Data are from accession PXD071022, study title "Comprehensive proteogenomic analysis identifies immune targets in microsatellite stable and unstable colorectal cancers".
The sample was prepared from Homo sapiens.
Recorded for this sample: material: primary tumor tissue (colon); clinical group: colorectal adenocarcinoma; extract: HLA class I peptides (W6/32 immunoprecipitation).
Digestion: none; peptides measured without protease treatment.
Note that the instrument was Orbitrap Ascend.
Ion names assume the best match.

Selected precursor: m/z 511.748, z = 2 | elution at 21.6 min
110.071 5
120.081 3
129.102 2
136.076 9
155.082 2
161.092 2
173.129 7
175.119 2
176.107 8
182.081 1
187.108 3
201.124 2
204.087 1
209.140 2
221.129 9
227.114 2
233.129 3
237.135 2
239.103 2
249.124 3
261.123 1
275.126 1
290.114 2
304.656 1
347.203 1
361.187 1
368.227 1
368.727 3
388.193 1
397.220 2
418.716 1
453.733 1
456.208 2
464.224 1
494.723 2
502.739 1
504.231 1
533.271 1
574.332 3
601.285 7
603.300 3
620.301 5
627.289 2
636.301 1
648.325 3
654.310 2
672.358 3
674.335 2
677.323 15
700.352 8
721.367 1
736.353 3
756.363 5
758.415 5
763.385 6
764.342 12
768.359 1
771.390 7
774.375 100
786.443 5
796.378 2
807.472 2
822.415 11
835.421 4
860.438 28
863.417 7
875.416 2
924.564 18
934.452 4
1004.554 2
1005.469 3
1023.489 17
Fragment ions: [(120.081, "imm(F)"), (175.119, "y1"), (221.129, "a2"), (249.124, "b2"), (502.739, "prec-H2O^2+"), (533.271, "y4"), (620.301, "y5"), (677.323, "y6"), (756.363, "y7-H2O"), (774.375, "y7"), (875.416, "y8")]
Top hit: FTPGSQTER
Assignment confidence: 0.99
Calculated monoisotopic mass: 1021.4829 Da
Bond coverage: 6 of 8
Protein: Histone-lysine N-methyltransferase 2A (KMT2A, Q03164)
Protein's organism: Homo sapiens
Precursor neutral mass: 1021.481 Da
Order not fixed by the main ion series: Q6-E8
Further peaks fit a co-eluting peptide: YPGATHHVAA [z=2] - y2 161.092, b2 261.123, y4 397.220, b6 627.289, y8 763.385, y9 860.438, b8 863.417, b9 934.452